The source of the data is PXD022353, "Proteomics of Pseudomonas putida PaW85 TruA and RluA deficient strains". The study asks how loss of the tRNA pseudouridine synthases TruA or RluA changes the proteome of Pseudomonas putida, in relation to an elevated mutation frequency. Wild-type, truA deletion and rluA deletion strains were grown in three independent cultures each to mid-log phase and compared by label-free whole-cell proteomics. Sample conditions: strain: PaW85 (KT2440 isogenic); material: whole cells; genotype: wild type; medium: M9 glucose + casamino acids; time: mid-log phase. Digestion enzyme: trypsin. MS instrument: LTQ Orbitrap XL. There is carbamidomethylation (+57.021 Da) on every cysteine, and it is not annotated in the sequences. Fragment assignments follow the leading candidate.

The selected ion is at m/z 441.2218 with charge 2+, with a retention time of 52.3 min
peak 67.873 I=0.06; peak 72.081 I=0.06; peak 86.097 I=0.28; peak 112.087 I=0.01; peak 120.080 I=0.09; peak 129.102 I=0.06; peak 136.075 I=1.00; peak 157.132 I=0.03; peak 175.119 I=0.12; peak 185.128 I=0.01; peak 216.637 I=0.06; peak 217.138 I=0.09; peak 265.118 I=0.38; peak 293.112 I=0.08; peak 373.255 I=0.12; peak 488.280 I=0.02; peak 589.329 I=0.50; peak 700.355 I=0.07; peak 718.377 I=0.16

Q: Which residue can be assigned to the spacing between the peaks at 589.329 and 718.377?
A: The spacing comes out at 129.048. That corresponds to glutamate (E), residue mass 129.043.

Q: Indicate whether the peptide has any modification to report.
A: Negative.

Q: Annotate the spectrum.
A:
175.119,y_1
373.255,y_3
488.280,y_4
589.329,y_5
718.377,y_6
293.112,b_2
700.355,y_6-H2O
265.118,a_2
72.081,immonium V
112.087,immonium R-NH3
136.075,immonium Y

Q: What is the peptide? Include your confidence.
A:
1. YETDVVR (very strong, 99%)

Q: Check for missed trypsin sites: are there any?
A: Zero.

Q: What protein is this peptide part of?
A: Proline--tRNA ligase (proS, Q88NK2), residues 481 to 487.